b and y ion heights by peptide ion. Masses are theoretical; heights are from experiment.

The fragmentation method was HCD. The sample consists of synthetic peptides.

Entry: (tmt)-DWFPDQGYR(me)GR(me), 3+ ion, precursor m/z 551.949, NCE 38
1075.505: 0.01 b7
976.496: 0.02 y8
890.425: 0.27 b5
775.398: 0.01 b4
764.416: 0.02 y6
678.345: 0.38 b3
655.325: 0.21 y10++
636.358: 0.01 y5
562.286: 0.09 y9++
531.276: 0.35 b2
488.752: 0.11 y8++
440.225: 0.02 y7++
382.712: 1.00 y6++
345.197: 0.26 b1
318.682: 0.03 y5++
290.172: 0.02 y4++
246.156: 0.07 y2
189.135: 0.08 y1

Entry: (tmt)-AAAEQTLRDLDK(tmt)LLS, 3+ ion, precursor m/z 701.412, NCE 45
1413.754: 0.03 b11
1185.642: 0.05 b9
1032.614: 0.07 y7
942.551: 0.02 b13++
917.587: 0.07 y6
914.514: 0.07 b7
901.515: 0.03 y14++
865.996: 0.04 y13++
804.503: 0.06 y5
801.430: 0.25 b6
765.956: 0.02 y11++
707.380: 0.68 b11++
700.383: 0.50 b5
689.476: 0.34 y4
651.403: 0.02 y9++
649.867: 0.04 b10++
593.325: 0.26 b9++
572.324: 0.97 b4
535.811: 0.07 b8++
443.282: 1.00 b3
372.244: 0.81 b2
301.207: 0.88 b1
219.134: 0.05 y2

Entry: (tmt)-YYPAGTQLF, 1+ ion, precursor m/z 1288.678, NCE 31
1123.599: 0.22 b8
1010.514: 0.42 b7
896.451: 0.15 y8
882.456: 0.23 b6
781.408: 0.20 b5
733.388: 0.29 y7
724.387: 0.26 b4
653.350: 0.10 b3
556.297: 1.00 b2
393.234: 0.72 b1
166.086: 0.02 y1